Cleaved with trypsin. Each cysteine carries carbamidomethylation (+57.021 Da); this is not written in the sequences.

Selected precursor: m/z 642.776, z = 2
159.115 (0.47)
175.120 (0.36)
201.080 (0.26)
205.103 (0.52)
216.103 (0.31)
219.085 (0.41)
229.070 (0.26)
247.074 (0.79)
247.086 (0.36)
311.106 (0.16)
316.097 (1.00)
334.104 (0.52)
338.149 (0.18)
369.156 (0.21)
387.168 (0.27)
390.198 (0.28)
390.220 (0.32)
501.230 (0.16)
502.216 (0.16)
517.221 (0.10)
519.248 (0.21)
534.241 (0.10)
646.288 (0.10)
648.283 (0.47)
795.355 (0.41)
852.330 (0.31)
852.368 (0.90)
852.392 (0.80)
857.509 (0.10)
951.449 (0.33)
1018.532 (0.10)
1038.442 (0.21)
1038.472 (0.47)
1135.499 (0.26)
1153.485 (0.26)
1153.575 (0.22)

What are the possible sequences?
MDSVGFEESQR
Assignment confidence: 99%

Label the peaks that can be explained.
y1 (175.120), y4 (519.248), y5 (648.283), y6 (795.355), y7 (852.392), y8 (951.449), y9 (1038.472), y10 (1153.485), b2 (247.074), b3 (334.104), y4-H2O (501.230), y4-NH3 (502.216), y10-H2O (1135.499), b3-H2O (316.097)